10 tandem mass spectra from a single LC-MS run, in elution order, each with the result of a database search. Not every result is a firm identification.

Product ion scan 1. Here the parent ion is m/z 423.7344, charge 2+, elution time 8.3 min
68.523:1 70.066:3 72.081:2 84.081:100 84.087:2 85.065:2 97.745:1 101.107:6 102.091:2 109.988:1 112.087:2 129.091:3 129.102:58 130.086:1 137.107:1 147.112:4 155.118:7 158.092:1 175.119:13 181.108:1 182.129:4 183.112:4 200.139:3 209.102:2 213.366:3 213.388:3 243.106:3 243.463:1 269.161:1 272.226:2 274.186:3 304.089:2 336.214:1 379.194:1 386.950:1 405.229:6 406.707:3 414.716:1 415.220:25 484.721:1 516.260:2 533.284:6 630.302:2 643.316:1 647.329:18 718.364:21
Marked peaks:
175.119 → y1 +R
274.186 → y2 +V
405.229 → y3 +M
533.284 → y4 +Q
647.329 → y5 +N
718.364 → y6 +A
200.139 → b2 +KA
158.092 → y1-NH3
516.260 → y4-NH3
630.302 → y5-NH3
182.129 → b2-H2O
183.112 → b2-NH3
101.107 → a1
415.220 → precursor-NH3++
72.081 → immonium V
84.081 → immonium K-NH3
112.087 → immonium R-NH3
Candidate sequences:
#1 KANQMVR: high
Mods: none
Elemental formula: C34H63N13O10S
Order not shown by the fragments: none

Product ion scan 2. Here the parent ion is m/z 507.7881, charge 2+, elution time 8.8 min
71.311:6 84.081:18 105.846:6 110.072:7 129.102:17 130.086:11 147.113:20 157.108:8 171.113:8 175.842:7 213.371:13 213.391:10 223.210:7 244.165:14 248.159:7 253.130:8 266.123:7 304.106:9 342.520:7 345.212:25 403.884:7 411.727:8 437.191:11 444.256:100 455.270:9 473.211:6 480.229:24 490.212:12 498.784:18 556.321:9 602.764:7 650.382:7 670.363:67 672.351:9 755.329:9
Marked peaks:
147.113 → y1 +K
248.159 → y2 +T
345.212 → y3 +P
455.270 → b4
556.321 → b5 +T
670.363 → b6 +N
129.102 → y1-H2O
130.086 → y1-NH3
498.784 → precursor-H2O++
84.081 → immonium K-NH3
Candidate sequences:
#1 RQAVTNPTK: high
Mods: none
Elemental formula: C42H75N15O14
Order not shown by the fragments: R1-V4

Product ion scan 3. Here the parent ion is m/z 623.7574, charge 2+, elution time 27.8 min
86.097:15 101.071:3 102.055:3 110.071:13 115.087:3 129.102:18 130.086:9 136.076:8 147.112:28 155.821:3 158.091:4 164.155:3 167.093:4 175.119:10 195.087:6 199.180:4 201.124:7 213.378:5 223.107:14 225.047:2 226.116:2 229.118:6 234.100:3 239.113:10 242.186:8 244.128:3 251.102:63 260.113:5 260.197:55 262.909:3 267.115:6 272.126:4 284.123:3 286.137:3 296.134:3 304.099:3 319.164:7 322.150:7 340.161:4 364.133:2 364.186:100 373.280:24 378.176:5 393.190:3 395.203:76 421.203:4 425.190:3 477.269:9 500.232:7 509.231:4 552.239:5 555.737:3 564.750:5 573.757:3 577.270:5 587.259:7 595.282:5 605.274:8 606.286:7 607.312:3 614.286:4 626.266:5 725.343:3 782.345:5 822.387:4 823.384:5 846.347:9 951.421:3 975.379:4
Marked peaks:
147.112 → y1 +K
425.190 → y3 +M[Oxidation]M
626.266 → y5 +SN
846.347 → y7 +GY
975.379 → y8 +E
272.126 → b3 +GDV
129.102 → y1-H2O
130.086 → y1-NH3
782.345 → y7-CH4SO
244.128 → a3
102.055 → immonium E
136.076 → immonium Y
Candidate sequences:
#1 GDVEGYSNM[Oxidation]MK: low
#2 GDVEGYSNMM[Oxidation]K: low
The fragments leave the site open.

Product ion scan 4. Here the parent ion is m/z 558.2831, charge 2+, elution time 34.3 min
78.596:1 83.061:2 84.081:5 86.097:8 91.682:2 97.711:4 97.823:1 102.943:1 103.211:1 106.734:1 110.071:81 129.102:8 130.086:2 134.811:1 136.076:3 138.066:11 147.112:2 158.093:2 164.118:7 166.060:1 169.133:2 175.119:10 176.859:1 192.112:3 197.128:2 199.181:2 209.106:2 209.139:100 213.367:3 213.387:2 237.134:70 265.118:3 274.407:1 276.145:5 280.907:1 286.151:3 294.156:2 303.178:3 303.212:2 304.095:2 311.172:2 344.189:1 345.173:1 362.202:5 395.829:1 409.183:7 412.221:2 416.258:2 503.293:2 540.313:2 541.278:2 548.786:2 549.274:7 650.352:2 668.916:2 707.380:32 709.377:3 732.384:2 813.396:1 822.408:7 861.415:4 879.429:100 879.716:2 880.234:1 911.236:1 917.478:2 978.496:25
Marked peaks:
175.119 → y1 +R
303.178 → y3 +GA
416.258 → y4 +I
503.293 → y5 +S
650.352 → y6 +F
707.380 → y7 +G
822.408 → y8 +D
879.429 → y9 +G
978.496 → y10 +V
237.134 → b2 +HV
294.156 → b3 +G
409.183 → b4 +D
813.396 → b8
158.093 → y1-NH3
286.151 → y3-NH3
861.415 → y9-H2O
276.145 → b3-H2O
209.139 → a2
549.274 → precursor-H2O++
86.097 → immonium L/I
110.071 → immonium H
Candidate sequences:
#1 HVGDGFSIGAR: high
Mods: none
Elemental formula: C48H74N16O15
Order not shown by the fragments: G9-A10

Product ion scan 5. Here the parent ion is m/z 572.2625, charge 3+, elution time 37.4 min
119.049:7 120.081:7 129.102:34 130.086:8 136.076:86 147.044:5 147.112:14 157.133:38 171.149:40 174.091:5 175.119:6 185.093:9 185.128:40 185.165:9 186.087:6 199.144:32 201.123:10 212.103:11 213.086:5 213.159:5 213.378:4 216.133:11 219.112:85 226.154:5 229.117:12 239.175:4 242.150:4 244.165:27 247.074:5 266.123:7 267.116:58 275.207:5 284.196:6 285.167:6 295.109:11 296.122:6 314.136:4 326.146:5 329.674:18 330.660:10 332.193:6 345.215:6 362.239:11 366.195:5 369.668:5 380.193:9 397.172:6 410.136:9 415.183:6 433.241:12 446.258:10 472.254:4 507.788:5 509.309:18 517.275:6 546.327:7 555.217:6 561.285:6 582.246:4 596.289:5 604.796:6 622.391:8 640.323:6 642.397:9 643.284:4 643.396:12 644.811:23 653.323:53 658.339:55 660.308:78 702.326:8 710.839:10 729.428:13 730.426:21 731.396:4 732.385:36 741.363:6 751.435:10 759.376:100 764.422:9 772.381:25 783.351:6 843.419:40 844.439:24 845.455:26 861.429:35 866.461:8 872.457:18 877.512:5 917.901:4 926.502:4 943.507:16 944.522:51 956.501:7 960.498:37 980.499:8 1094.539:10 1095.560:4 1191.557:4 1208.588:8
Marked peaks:
147.112 → y1 +K
275.207 → y2 +K
362.239 → y3 +S
509.309 → y4 +F
622.391 → y5 +I
751.435 → y6 +E
866.461 → y7 +D
980.499 → y8 +N
1094.539 → y9 +N
1208.588 → y10 +N
604.796 → y10++
653.323 → y11++ +P
710.839 → y12++ +D
295.109 → b2 +YM
410.136 → b3 +D
129.102 → y1-H2O
130.086 → y1-NH3
345.215 → y3-NH3
1191.557 → y10-NH3
596.289 → y10-NH3++
644.811 → y11-NH3++
702.326 → y12-NH3++
267.116 → a2
326.146 → PNN internal
555.217 → PNNND internal
120.081 → immonium F
136.076 → immonium Y
Candidate sequences:
#1 YMDPNNNDEIFSKK: high
Mods: none
Elemental formula: C74H111N19O26S
Order not shown by the fragments: Y1-M2
Further peaks fit a co-eluting peptide: QRPYDVIANPDTTPK/3 at m/z 572.30, with y2 244.165, b2 285.167, y4 446.258, y5 561.285, y6 658.339, b5 660.308, b6 759.376, y7 772.381, y8 843.419, b7 872.457, y9 956.501

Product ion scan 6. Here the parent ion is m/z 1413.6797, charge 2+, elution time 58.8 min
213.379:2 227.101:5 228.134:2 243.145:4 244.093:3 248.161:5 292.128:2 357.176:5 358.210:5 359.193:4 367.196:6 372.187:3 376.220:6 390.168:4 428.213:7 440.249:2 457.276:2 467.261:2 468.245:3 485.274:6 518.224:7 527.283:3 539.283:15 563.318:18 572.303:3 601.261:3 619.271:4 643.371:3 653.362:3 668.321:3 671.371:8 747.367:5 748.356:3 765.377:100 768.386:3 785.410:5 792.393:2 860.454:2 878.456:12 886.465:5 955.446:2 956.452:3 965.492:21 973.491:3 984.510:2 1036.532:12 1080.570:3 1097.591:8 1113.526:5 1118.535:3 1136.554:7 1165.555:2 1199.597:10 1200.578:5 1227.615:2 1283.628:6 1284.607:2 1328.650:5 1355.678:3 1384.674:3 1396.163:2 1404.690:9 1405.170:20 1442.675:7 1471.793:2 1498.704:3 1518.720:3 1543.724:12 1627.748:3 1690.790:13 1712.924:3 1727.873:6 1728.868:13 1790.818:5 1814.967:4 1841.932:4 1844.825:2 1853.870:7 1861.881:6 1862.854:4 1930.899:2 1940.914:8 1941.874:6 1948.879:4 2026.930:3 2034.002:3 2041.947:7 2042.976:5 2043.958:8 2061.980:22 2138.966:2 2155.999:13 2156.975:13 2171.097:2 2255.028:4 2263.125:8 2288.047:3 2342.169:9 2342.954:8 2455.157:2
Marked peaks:
248.161 → y2 +TK
376.220 → y3 +Q
539.283 → y4 +Y
668.321 → y5 +E
765.377 → y6 +P
878.456 → y7 +L
965.492 → y8 +S
1036.532 → y9 +A
1199.597 → y10 +Y
1328.650 → y11 +E
1442.675 → y12 +N
1543.724 → y13 +T
1690.790 → y14 +F
1853.870 → y15 +Y
1940.914 → y16 +S
2041.947 → y17 +T
2155.999 → y18 +N
2255.028 → y19 +V
2455.157 → y21 +IS
243.145 → b2 +KN
372.187 → b3 +E
485.274 → b4 +I
572.303 → b5 +S
671.371 → b6 +V
785.410 → b7 +N
886.465 → b8 +T
973.491 → b9 +S
1136.554 → b10 +Y
1283.628 → b11 +F
1384.674 → b12 +T
1498.704 → b13 +N
1627.748 → b14 +E
1790.818 → b15 +Y
1861.881 → b16 +A
1948.879 → b17 +S
2061.980 → b18 +L
2288.047 → b20 +PE
358.210 → y3-H2O
359.193 → y3-NH3
747.367 → y6-H2O
748.356 → y6-NH3
860.454 → y7-H2O
2138.966 → y18-NH3
467.261 → b4-H2O
468.245 → b4-NH3
653.362 → b6-H2O
768.386 → b7-NH3
956.452 → b9-NH3
1118.535 → b10-H2O
1844.825 → b16-NH3
1930.899 → b17-H2O
2043.958 → b18-H2O
457.276 → a4
1404.690 → precursor-H2O++
1405.170 → precursor-NH3++
227.101 → PE internal
244.093 → NE internal
292.128 → YQ internal
357.176 → NEI internal
390.168 → PEY internal
518.224 → PEYQ internal
619.271 → PEYQT internal
Candidate sequences:
#1 KNEISVNTSYFTNEYASLPEYQTK: high
Mods: none
Elemental formula: C126H188N30O44
Order not shown by the fragments: K1-N2, T23-K24

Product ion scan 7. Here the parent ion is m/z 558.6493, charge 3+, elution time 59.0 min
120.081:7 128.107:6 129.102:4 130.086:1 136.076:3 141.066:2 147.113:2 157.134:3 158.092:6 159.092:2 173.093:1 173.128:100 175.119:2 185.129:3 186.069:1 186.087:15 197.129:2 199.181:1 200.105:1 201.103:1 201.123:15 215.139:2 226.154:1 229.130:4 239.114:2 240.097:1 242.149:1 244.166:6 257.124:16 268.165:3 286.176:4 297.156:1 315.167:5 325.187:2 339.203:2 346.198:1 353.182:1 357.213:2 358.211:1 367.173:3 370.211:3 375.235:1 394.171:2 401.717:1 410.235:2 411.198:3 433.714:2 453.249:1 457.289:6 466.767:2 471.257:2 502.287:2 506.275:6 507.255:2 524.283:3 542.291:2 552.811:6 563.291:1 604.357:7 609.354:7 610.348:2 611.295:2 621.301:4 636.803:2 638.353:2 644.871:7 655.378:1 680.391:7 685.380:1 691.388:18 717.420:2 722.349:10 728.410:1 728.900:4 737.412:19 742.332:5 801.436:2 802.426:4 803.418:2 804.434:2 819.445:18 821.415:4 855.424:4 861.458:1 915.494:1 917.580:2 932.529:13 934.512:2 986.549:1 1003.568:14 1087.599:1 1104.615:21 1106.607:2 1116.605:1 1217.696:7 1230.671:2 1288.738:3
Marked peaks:
147.113 → y1 +K
244.166 → y2 +P
457.289 → y4 +GR
604.357 → y5 +F
691.388 → y6 +S
346.198 → y6++
819.445 → y7 +Q
932.529 → y8 +L
466.767 → y8++
1003.568 → y9 +A
502.287 → y9++
1104.615 → y10 +T
552.811 → y10++
1217.696 → y11 +L
609.354 → y11++
1288.738 → y12 +A
644.871 → y12++
680.391 → y13++ +A
737.412 → y14++ +N
201.123 → b2 +SI
315.167 → b3 +N
129.102 → y1-H2O
130.086 → y1-NH3
226.154 → y2-H2O
801.436 → y7-H2O
802.426 → y7-NH3
401.717 → y7-NH3++
986.549 → y9-NH3
1087.599 → y10-NH3
728.410 → y14-H2O++
728.900 → y14-NH3++
297.156 → b3-H2O
173.128 → a2
157.134 → AL-CO internal
158.092 → NA-CO internal
173.093 → TA internal
185.129 → AL internal
186.087 → NA internal
197.129 → LT-H2O internal
215.139 → LT internal
242.149 → LQ internal
257.124 → NAA internal
268.165 → ALT-H2O internal
286.176 → ALT internal
357.213 → AALT internal
370.211 → INAA internal
120.081 → immonium F
Candidate sequences:
#1 SINAALTALQSFGRPK: high
Mods: none
Elemental formula: C74H124N22O22
Order not shown by the fragments: S1-I2, G13-R14

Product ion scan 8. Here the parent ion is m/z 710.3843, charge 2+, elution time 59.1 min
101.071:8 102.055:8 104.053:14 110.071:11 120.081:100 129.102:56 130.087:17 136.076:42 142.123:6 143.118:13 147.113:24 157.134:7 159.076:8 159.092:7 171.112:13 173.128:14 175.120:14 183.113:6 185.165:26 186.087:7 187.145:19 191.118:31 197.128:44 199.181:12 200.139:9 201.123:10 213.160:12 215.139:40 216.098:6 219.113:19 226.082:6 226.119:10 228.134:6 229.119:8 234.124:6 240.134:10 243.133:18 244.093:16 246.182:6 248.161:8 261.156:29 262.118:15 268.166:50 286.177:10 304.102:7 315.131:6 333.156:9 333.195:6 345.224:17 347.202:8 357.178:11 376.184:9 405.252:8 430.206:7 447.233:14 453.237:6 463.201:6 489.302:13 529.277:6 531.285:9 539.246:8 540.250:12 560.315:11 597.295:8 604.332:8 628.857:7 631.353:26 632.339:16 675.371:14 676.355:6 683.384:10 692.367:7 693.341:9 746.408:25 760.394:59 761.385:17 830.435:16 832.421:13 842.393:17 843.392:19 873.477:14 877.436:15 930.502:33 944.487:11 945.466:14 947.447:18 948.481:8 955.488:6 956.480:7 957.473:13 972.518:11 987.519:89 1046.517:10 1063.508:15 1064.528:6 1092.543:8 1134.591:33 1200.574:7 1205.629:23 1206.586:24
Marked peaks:
175.120 → y1 +R
447.233 → y4 +NTG
560.315 → y5 +L
631.353 → y6 +A
760.394 → y7 +E
873.477 → y8 +I
930.502 → y9 +G
987.519 → y10 +G
1134.591 → y11 +F
1205.629 → y12 +A
215.139 → b2 +IT
286.177 → b3 +A
430.206 → y4-NH3
197.128 → b2-H2O
268.166 → b3-H2O
529.277 → b6-H2O
187.145 → a2
228.134 → GGI internal
262.118 → FGG internal
333.156 → AFGG internal
357.178 → GGIE internal
102.055 → immonium E
120.081 → immonium F
Candidate sequences:
#1 ITAFGGIEALNTGR: low
#2 LTAFGGIEALNTGR: low
The I/L forms fit the peaks equally well.

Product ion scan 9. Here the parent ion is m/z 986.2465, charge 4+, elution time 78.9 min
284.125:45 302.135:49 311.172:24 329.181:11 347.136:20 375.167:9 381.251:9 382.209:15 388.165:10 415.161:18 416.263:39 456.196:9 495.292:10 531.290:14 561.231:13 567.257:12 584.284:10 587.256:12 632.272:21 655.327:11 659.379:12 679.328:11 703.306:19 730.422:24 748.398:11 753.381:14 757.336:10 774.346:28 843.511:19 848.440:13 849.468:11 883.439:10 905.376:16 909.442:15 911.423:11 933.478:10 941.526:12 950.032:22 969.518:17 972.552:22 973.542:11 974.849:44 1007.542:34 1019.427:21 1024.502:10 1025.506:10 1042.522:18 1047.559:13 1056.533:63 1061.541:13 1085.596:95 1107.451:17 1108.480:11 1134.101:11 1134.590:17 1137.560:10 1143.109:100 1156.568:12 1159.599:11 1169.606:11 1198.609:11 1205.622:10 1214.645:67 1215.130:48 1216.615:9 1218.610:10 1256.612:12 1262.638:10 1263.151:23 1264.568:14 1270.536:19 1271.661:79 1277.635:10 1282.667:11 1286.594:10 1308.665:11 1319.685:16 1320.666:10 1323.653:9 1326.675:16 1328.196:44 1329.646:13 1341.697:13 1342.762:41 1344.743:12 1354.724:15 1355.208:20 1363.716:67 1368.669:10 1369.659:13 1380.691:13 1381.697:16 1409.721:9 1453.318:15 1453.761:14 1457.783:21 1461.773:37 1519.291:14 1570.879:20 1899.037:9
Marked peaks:
416.263 → y3 +QLR
531.290 → y4 +D
659.379 → y5 +K
730.422 → y6 +A
843.511 → y7 +I
972.552 → y8 +E
1342.762 → y11 +KEI
1457.783 → y12 +D
1570.879 → y13 +I
1899.037 → y16 +QTV
950.032 → y16++
1007.542 → y17++ +D
1085.596 → y19++ +GV
302.135 → b3 +DVS
561.231 → b5 +MQ
632.272 → b6 +A
703.306 → b7 +A
774.346 → b8 +A
1256.612 → b35+++
941.526 → y16-NH3++
1134.101 → y20-NH3++
1198.609 → y21-NH3++
284.125 → b3-H2O
415.161 → b4-H2O
311.172 → NPV internal
329.181 → QTV internal
347.136 → SMQ internal
381.251 → PVAL internal
382.209 → NPVA internal
495.292 → PVALN internal
Candidate sequences:
#1 DVSMQAAAM[Oxidation]NPVALNENGVDQTVIDKEIEIAKDQLR: fairly high
#2 DVSMQAAAMNP[Oxidation]VALNENGVDQTVIDKEIEIAKDQLR: very low
The fragments leave the site open.
Mods: oxidation on M9
Elemental formula: C165H277N47O60S2
Order not shown by the fragments: D1-S3, M4-Q5, M9-N17, G18-V19, Q21-V23, K26-I28, Q34-L35

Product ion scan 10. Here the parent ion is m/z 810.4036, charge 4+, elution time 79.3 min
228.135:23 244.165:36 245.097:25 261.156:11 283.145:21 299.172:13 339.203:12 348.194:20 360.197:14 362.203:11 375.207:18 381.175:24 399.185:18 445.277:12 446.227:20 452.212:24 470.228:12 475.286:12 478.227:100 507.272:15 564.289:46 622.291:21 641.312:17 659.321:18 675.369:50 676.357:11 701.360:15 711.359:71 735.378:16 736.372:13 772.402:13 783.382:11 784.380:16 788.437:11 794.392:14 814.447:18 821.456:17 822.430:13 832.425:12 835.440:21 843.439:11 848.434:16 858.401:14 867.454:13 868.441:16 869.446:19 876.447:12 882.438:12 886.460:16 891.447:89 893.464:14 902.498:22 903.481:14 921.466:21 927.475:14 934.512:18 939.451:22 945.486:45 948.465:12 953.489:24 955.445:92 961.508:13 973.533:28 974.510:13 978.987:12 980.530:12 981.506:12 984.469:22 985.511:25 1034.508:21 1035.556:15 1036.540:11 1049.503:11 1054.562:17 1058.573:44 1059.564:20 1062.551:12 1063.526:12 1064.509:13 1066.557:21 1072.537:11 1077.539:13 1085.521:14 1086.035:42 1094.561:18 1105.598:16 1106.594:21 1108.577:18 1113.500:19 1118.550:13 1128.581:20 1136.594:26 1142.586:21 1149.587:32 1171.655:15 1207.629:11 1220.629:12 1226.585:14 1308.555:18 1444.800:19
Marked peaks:
360.197 → y4
507.272 → y5 +F
564.289 → y6 +G
711.359 → y7 +F
858.401 → y8 +M[Oxidation]
955.445 → y9 +P
478.227 → y9++
701.360 → b6
814.447 → b7 +L
945.486 → b8 +M
1058.573 → b9 +I
1171.655 → b10 +L
1086.035 → b20++
1142.586 → b21++ +L
794.392 → y8-CH4SO
891.447 → y9-CH4SO
446.227 → y9-CH4SO++
927.475 → b8-H2O
867.454 → b16-NH3++
Candidate sequences:
#1 KLSWADLMILTGNVAHESM[Oxidation]GLPM[Oxidation]FGFAGGR: fairly high
Mods: oxidation on M19 and oxidation on M23
Elemental formula: C144H224N38O41S3
Order not shown by the fragments: K1-D6, T11-G20, A27-R30

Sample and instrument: Species sampled: Maribacter sp. MAR_2009_72. Cells pelleted, bead-beating lysis, short SDS-PAGE run, in-gel trypsin digestion, C18 desalting; EASY-nLC 1200 with self-packed C18 column, 85 min gradient, Q Exactive HF data-dependent top 15 acquisition, label-free quantification. Proteins were subjected to digestion with trypsin. Mass spectrometer: Q Exactive HF. Fragmentation method: HCD.